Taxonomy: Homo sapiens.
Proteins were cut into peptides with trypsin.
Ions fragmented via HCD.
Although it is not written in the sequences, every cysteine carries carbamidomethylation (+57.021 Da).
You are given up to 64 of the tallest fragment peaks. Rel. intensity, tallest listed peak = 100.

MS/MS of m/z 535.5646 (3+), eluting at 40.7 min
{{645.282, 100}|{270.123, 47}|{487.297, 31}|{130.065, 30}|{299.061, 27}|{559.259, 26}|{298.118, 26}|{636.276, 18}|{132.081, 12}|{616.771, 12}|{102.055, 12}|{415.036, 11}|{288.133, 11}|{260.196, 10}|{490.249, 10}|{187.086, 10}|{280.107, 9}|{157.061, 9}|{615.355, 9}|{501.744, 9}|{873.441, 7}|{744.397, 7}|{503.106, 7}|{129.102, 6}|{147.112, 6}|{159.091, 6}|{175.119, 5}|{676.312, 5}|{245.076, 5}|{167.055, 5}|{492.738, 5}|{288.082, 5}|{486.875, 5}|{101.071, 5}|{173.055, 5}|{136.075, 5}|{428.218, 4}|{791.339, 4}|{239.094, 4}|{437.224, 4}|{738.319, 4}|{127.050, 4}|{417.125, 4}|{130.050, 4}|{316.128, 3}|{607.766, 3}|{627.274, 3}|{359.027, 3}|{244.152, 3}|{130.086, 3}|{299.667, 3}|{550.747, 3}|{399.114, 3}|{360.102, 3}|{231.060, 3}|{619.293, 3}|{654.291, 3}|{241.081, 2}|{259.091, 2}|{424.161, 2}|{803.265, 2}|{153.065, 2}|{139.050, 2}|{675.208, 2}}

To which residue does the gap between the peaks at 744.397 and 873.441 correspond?
The separation is 129.044, consistent with glutamate (E) at residue mass 129.043.

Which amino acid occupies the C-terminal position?
Arginine (R)

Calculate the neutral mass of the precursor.
M = (m/z − 1.00728) × 3 = 1603.672 Da.

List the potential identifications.
EWGDDEEEQPSKR
Estimated probability: 99%
Could also be: none found

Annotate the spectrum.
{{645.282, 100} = y11 2+|{270.123, 47} = n/a|{487.297, 31} = y4|{130.065, 30} = n/a|{299.061, 27} = n/a|{559.259, 26} = y9 2+|{298.118, 26} = b2-H2O|{636.276, 18} = y11-H2O 2+|{132.081, 12} = n/a|{616.771, 12} = y10 2+|{102.055, 12} = a1|{415.036, 11} = n/a|{288.133, 11} = a2|{260.196, 10} = n/a|{490.249, 10} = n/a|{187.086, 10} = n/a|{280.107, 9} = n/a|{157.061, 9} = n/a|{615.355, 9} = y5|{501.744, 9} = y8 2+|{873.441, 7} = y7|{744.397, 7} = y6|{503.106, 7} = n/a|{129.102, 6} = n/a|{147.112, 6} = n/a|{159.091, 6} = W immonium|{175.119, 5} = y1|{676.312, 5} = n/a|{245.076, 5} = int(DE)|{167.055, 5} = n/a|{492.738, 5} = y8-H2O 2+|{288.082, 5} = int(GDD)|{486.875, 5} = n/a|{101.071, 5} = Q immonium|{173.055, 5} = int(GD)|{136.075, 5} = n/a|{428.218, 4} = y7-H2O 2+|{791.339, 4} = n/a|{239.094, 4} = n/a|{437.224, 4} = y7 2+|{738.319, 4} = y12 2+|{127.050, 4} = n/a|{417.125, 4} = int(GDDE)|{130.050, 4} = n/a|{316.128, 3} = b2|{607.766, 3} = y10-H2O 2+|{627.274, 3} = n/a|{359.027, 3} = n/a|{244.152, 3} = y4 2+|{130.086, 3} = n/a|{299.667, 3} = y5-NH3 2+|{550.747, 3} = y9-NH3 2+|{399.114, 3} = n/a|{360.102, 3} = int(DDE)|{231.060, 3} = int(DD)|{619.293, 3} = n/a|{654.291, 3} = n/a|{241.081, 2} = int(EE-H2O)|{259.091, 2} = int(EE)|{424.161, 2} = n/a|{803.265, 2} = n/a|{153.065, 2} = n/a|{139.050, 2} = n/a|{675.208, 2} = n/a}

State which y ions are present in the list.
y1, y4, y5, y6, y7, y8, y9, y10, y11 and y12.

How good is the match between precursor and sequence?
Against the calculated m/z of 535.5656, the error is -1.9 ppm.